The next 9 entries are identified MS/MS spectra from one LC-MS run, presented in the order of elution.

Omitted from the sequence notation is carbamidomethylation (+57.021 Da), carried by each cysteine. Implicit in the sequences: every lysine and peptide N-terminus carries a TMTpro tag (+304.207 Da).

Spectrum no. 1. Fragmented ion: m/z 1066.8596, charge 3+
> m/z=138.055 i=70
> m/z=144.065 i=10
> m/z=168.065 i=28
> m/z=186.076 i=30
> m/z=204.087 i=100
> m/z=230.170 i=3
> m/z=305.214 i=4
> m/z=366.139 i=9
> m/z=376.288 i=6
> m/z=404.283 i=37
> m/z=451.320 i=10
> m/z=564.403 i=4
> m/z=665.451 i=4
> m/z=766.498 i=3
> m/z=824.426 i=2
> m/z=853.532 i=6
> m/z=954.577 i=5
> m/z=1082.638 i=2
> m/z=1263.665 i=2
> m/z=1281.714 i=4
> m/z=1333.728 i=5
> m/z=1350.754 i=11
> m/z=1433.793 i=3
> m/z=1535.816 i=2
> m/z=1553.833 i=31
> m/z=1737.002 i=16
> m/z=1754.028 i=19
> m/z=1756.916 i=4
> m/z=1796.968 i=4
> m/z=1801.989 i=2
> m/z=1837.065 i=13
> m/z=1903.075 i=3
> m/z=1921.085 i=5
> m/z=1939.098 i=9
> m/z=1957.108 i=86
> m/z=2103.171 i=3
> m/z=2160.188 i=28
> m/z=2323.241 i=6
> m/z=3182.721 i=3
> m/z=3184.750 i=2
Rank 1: VPGN[Glycan:HexNAc4Hex3Fuc1]QTSTTLK
Certainty: 90%
Mass error: +0.0 ppm
Peaks accounted for:
m/z 451.320: y1+
m/z 564.403: y2+
m/z 665.451: y3+
m/z 766.498: y4+
m/z 853.532: y5+
m/z 954.577: y6+
m/z 1082.638: y7+
m/z 1350.754: y10+
m/z 404.283: b1+
m/z 1333.728: y10-NH3+
m/z 376.288: a1+
m/z 138.055: HexNAc fragment
m/z 144.065: HexNAc fragment
m/z 168.065: HexNAc-2H2O
m/z 186.076: HexNAc-H2O
m/z 204.087: HexNAc
m/z 366.139: HexHexNAc
m/z 1754.028: Y0+
m/z 1957.108: Y1+
m/z 2103.171: Y1+Fuc+
m/z 2160.188: Y2+
m/z 305.214: cleaved tag

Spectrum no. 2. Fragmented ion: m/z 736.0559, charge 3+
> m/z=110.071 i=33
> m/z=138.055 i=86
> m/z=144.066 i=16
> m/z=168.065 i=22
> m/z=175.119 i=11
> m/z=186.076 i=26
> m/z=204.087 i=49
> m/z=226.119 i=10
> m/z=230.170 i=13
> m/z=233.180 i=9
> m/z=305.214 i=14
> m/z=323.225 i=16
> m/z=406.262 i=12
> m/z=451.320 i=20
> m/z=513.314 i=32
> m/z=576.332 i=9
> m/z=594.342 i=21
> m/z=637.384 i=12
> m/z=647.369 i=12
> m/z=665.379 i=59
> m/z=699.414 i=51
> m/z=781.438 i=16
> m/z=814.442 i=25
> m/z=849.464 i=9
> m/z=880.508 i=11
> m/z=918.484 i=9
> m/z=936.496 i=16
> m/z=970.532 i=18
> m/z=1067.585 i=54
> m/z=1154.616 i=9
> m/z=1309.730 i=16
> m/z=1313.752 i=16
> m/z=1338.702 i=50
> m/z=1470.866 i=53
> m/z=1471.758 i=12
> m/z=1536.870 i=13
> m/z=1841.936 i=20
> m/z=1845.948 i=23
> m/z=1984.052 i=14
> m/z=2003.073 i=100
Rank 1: TSTAPSSPGVDSVPLQR with O-linked sugar of composition HexNAc1 (+203.079 Da); the site is not settled
Certainty: 90%
Peaks accounted for:
m/z 175.119: y1+
m/z 513.314: y4+
m/z 699.414: y6+
m/z 814.442: y7+
m/z 970.532: y9+
m/z 1067.585: y10+
m/z 1154.616: y11+
m/z 1338.702: y13+
m/z 406.262: b1+
m/z 594.342: b3+
m/z 665.379: b4+
m/z 849.464: b6+
m/z 936.496: b7+
m/z 576.332: b3-H2O+
m/z 647.369: b4-H2O+
m/z 918.484: b7-H2O+
m/z 637.384: a4+
m/z 138.055: HexNAc fragment
m/z 144.066: HexNAc fragment
m/z 168.065: HexNAc-2H2O
m/z 186.076: HexNAc-H2O
m/z 204.087: HexNAc
m/z 2003.073: Y0+
m/z 305.214: cleaved tag

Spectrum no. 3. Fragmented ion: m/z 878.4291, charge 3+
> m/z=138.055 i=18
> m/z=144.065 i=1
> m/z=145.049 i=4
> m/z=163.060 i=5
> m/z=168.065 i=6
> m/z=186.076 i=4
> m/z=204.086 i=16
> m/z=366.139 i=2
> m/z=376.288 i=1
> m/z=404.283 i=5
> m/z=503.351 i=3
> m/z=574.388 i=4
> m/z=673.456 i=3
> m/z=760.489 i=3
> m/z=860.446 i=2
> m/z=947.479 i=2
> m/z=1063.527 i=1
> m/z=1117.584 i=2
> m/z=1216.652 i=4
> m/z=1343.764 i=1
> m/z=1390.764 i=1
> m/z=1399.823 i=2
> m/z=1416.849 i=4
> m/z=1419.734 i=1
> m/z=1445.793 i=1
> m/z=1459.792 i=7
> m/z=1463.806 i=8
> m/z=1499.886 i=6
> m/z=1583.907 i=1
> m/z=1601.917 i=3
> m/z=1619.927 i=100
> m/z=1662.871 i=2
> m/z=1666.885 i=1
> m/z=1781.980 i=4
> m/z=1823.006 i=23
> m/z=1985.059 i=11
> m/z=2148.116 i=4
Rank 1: VVAVSPAN[Glycan:HexNAc2Hex5]ISR
Certainty: 90%
Mass error: +0.2 ppm
Peaks accounted for:
m/z 404.283: b1+
m/z 503.351: b2+
m/z 574.388: b3+
m/z 673.456: b4+
m/z 760.489: b5+
m/z 376.288: a1+
m/z 138.055: HexNAc fragment
m/z 144.065: HexNAc fragment
m/z 168.065: HexNAc-2H2O
m/z 186.076: HexNAc-H2O
m/z 204.086: HexNAc
m/z 366.139: HexHexNAc
m/z 1416.849: Y0+
m/z 1619.927: Y1+
m/z 1823.006: Y2+
m/z 1985.059: Y3+

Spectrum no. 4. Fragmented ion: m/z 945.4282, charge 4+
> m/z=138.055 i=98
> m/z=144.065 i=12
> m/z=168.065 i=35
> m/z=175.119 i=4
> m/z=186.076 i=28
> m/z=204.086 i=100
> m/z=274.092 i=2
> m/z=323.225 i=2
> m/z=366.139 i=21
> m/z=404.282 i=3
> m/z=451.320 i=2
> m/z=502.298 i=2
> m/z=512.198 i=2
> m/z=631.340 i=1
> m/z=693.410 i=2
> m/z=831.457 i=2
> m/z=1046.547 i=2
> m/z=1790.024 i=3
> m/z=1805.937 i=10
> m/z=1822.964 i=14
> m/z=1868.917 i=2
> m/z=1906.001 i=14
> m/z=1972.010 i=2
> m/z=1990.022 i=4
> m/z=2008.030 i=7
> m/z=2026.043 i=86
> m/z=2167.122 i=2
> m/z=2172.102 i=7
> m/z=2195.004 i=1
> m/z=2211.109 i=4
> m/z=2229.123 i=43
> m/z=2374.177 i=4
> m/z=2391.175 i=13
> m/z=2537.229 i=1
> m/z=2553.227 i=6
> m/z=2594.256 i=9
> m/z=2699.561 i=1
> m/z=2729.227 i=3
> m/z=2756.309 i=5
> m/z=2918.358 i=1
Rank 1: VQNMSQSIEVLDR with an N-glycan of about 1956 Da, composition not settled
Certainty: 90%
Peaks accounted for:
m/z 175.119: y1+
m/z 502.298: y4+
m/z 631.340: y5+
m/z 831.457: y7+
m/z 1046.547: y9+
m/z 404.282: b1+
m/z 138.055: HexNAc fragment
m/z 144.065: HexNAc fragment
m/z 168.065: HexNAc-2H2O
m/z 186.076: HexNAc-H2O
m/z 204.086: HexNAc
m/z 366.139: HexHexNAc
m/z 512.198: HexHexNAcFuc
m/z 1822.964: Y0+
m/z 2026.043: Y1+
m/z 2172.102: Y1+Fuc+
m/z 2229.123: Y2+
m/z 2391.175: Y3+
m/z 2553.227: Y4+

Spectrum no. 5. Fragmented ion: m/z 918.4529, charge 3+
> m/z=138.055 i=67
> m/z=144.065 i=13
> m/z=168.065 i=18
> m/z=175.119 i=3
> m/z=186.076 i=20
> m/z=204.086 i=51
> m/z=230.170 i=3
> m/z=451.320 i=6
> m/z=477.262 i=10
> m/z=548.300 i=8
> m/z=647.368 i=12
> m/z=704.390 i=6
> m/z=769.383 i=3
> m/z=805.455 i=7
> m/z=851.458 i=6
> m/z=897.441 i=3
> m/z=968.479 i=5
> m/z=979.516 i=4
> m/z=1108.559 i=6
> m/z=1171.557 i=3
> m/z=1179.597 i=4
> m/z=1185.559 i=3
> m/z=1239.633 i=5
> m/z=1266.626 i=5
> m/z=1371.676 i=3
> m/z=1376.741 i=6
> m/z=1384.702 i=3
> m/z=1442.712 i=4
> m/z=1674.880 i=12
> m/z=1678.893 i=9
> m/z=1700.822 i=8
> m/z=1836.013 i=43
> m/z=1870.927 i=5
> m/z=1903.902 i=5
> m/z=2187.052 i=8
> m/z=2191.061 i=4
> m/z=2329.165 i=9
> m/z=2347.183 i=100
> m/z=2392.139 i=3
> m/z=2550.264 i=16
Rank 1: GDAVGFQEASLAQYSATTAR with O-linked sugar of composition HexNAc2 (+406.159 Da); the site is not settled
Certainty: 90%
Peaks accounted for:
m/z 175.119: y1+
m/z 769.383: y7+
m/z 897.441: y8+
m/z 968.479: y9+
m/z 1239.633: y12+
m/z 1700.822: y16+
m/z 1870.927: y18+
m/z 477.262: b2+
m/z 548.300: b3+
m/z 647.368: b4+
m/z 704.390: b5+
m/z 851.458: b6+
m/z 979.516: b7+
m/z 1108.559: b8+
m/z 1179.597: b9+
m/z 1266.626: b10+
m/z 138.055: HexNAc fragment
m/z 144.065: HexNAc fragment
m/z 168.065: HexNAc-2H2O
m/z 186.076: HexNAc-H2O
m/z 204.086: HexNAc
m/z 2347.183: Y0+
m/z 2550.264: Y1+

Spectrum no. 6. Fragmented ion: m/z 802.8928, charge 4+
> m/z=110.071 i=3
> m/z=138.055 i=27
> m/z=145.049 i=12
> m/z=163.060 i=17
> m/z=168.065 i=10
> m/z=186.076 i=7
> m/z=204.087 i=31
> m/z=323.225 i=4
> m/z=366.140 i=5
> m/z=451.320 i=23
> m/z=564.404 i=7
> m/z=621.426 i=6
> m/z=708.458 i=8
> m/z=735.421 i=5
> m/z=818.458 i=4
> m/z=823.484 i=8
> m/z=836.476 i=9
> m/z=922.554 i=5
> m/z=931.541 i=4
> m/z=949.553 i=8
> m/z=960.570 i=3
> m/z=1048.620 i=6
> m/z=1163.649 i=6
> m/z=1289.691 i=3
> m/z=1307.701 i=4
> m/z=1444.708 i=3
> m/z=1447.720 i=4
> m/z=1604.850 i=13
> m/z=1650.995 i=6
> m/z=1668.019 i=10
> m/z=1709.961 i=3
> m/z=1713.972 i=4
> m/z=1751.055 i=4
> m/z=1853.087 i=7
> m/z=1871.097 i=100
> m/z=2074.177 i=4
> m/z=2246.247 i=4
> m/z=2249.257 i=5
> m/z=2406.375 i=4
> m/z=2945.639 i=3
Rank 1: N[Glycan:HexNAc2Hex7]LTIVDSGLK
Certainty: 90%
Mass error: +0.7 ppm
Peaks accounted for:
m/z 451.320: y1+
m/z 564.404: y2+
m/z 621.426: y3+
m/z 708.458: y4+
m/z 823.484: y5+
m/z 922.554: y6+
m/z 960.570: b6+
m/z 138.055: HexNAc fragment
m/z 168.065: HexNAc-2H2O
m/z 186.076: HexNAc-H2O
m/z 204.087: HexNAc
m/z 366.140: HexHexNAc
m/z 1668.019: Y0+
m/z 1871.097: Y1+
m/z 2074.177: Y2+

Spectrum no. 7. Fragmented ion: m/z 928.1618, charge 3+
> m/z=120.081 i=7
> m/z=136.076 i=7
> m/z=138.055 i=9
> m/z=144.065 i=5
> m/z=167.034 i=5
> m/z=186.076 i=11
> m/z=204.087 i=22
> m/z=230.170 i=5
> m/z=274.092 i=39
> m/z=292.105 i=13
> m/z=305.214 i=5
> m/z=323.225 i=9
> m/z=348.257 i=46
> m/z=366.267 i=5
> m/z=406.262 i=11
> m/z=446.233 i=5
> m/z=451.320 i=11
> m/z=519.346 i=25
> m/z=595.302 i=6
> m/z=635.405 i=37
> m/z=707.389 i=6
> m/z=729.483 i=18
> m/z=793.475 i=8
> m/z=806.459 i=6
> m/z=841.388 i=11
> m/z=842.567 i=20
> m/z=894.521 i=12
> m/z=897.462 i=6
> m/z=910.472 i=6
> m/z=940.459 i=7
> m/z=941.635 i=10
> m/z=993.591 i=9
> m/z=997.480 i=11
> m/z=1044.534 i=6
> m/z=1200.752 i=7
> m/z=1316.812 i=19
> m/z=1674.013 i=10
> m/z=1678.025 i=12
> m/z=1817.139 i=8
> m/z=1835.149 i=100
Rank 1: TIPLIVTGTPSK + O-linked sugar of composition HexNAc1Hex1NeuAc2 (+947.323 Da) (site open)
Certainty: 90%
Peaks accounted for:
m/z 451.320: y1+
m/z 635.405: y3+
m/z 793.475: y5+
m/z 894.521: y6+
m/z 993.591: y7+
m/z 1316.812: y10+
m/z 406.262: b1+
m/z 519.346: b2+
m/z 729.483: b4+
m/z 842.567: b5+
m/z 941.635: b6+
m/z 1200.752: b9+
m/z 138.055: HexNAc fragment
m/z 144.065: HexNAc fragment
m/z 186.076: HexNAc-H2O
m/z 204.087: HexNAc
m/z 274.092: NeuAc-H2O
m/z 292.105: NeuAc
m/z 1835.149: Y0+
m/z 305.214: cleaved tag

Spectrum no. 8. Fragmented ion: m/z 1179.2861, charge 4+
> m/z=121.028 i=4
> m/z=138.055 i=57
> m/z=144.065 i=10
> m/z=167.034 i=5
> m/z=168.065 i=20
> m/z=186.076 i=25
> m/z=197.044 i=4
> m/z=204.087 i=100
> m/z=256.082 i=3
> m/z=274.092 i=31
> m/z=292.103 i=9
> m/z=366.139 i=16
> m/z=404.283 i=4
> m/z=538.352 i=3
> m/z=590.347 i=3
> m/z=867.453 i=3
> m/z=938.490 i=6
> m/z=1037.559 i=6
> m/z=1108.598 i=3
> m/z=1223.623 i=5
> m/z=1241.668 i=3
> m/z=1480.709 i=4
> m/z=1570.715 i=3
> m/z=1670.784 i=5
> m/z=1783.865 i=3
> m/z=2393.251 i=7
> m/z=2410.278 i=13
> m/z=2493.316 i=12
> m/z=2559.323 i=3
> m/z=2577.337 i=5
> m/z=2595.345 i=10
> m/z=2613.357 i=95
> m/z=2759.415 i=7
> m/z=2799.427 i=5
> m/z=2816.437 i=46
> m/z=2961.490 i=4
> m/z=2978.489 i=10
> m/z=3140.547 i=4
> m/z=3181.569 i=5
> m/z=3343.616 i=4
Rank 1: VGEYNAVADTLEIIN[Glycan:HexNAc6Hex4Fuc1NeuAc1]DTIR
Certainty: 90%
Mass error: +0.7 ppm
Peaks accounted for:
m/z 404.283: b1+
m/z 590.347: b3+
m/z 867.453: b5+
m/z 938.490: b6+
m/z 1037.559: b7+
m/z 1108.598: b8+
m/z 1223.623: b9+
m/z 138.055: HexNAc fragment
m/z 144.065: HexNAc fragment
m/z 168.065: HexNAc-2H2O
m/z 186.076: HexNAc-H2O
m/z 204.087: HexNAc
m/z 274.092: NeuAc-H2O
m/z 292.103: NeuAc
m/z 366.139: HexHexNAc
m/z 2410.278: Y0+
m/z 2613.357: Y1+
m/z 2759.415: Y1+Fuc+
m/z 2816.437: Y2+
m/z 2978.489: Y3+
m/z 3140.547: Y4+

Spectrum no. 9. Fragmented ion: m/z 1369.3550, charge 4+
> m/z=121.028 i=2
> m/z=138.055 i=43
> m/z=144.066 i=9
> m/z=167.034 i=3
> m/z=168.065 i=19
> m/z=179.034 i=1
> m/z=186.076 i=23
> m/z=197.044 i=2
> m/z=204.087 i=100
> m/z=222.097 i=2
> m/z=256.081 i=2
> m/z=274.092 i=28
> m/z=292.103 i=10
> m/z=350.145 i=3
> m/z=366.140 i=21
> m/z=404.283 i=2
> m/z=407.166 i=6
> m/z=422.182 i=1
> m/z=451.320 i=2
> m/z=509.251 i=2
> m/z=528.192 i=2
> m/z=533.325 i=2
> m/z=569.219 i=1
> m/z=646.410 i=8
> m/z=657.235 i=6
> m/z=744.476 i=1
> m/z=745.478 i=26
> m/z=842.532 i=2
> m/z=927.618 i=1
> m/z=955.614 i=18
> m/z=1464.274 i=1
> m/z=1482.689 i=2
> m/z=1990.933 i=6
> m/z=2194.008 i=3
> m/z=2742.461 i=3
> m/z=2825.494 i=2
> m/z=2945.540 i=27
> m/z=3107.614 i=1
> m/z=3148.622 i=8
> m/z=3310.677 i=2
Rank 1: VELVPLPPWQPVGEN[Glycan:HexNAc5Hex7NeuAc2]FTLSCR
Certainty: 90%
Mass error: -3.7 ppm | Protein match: Intercellular adhesion molecule 5 (Icam5, D4A435)
Peaks accounted for:
m/z 422.182: y3+
m/z 404.283: b1+
m/z 533.325: b2+
m/z 646.410: b3+
m/z 745.478: b4+
m/z 842.532: b5+
m/z 955.614: b6+
m/z 927.618: a6+
m/z 138.055: HexNAc fragment
m/z 144.066: HexNAc fragment
m/z 168.065: HexNAc-2H2O
m/z 186.076: HexNAc-H2O
m/z 204.087: HexNAc
m/z 274.092: NeuAc-H2O
m/z 292.103: NeuAc
m/z 366.140: HexHexNAc
m/z 528.192: Hex2HexNAc
m/z 657.235: HexHexNAcNeuAc
m/z 2742.461: Y0+
m/z 2945.540: Y1+
m/z 3148.622: Y2+
m/z 3310.677: Y3+
m/z 509.251: internal PPWQ

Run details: The sample originates from Rattus norvegicus. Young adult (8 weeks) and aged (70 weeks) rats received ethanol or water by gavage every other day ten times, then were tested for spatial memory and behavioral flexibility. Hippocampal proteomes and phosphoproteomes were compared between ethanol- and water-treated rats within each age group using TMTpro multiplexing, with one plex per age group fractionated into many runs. Sample conditions: material: hippocampus; time: aged (70 weeks old at start); tmt mix: ethanol gavage and water gavage rats; fraction: 17. Enzyme used for proteolysis: trypsin. Tandem mass spectra were obtained on Q Exactive HF.